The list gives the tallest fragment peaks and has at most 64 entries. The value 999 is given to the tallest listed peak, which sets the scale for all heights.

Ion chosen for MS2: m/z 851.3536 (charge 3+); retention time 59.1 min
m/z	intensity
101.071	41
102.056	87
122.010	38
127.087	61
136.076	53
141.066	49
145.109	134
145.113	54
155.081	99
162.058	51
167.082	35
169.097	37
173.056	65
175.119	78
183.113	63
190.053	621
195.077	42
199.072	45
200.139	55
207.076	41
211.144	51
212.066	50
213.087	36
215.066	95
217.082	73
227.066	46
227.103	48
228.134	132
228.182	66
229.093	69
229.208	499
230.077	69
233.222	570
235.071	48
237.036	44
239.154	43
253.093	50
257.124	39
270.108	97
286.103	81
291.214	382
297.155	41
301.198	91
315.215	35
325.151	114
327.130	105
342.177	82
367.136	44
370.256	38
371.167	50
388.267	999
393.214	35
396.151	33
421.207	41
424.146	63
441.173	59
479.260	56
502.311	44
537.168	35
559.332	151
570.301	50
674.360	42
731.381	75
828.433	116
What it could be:
1. (ac)-M(ox)LNNLTDC(mmts)EDGDGGANPGDGNPK(itraq4) - fairly confident
Modified residues: acetylation on the N-terminus, oxidation on M1, methylthio (MMTS) blocking on C8 and an iTRAQ 4-plex tag on K23 | Calculated mass: 2551.0383 Da | Matched intensity: 47% | Bonds covered: 8 of 22 | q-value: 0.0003 | Measured neutral mass: 2551.039 Da | Order taken from the database: L2-N16
Marked peaks:
m/z 388.267: y2+
m/z 190.053: b1+
m/z 291.214: y1+
m/z 559.332: y4+
m/z 145.109: cleaved tag
m/z 828.433: y7+
m/z 327.130: internal-PGDG
m/z 270.108: internal-PGD
m/z 102.056: E immonium
m/z 342.177: internal-LNN
m/z 731.381: y6+
m/z 230.077: internal-GDG
m/z 441.173: internal-PGDGN
m/z 162.058: a1+
m/z 502.311: y3+
m/z 674.360: y5+
m/z 370.256: y2-H2O+

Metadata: The specimen is from Mus musculus. An enhancer in the IGF2 locus found hypomethylated in neurons of people with major psychosis was deleted in mice to test its role in dopamine function. Striatal synaptosomes from wild-type and Igf2 enhancer knockout mice (two pools of three mice per genotype) were compared by iTRAQ 4-plex quantitative proteomics. Experimental condition: strain: 129S1 background; material: striatal synaptosomes; itraq channels: wild type and Igf2 enhancer knockout striatum pools. Digested with trypsin. Mass spectrometer: Q Exactive.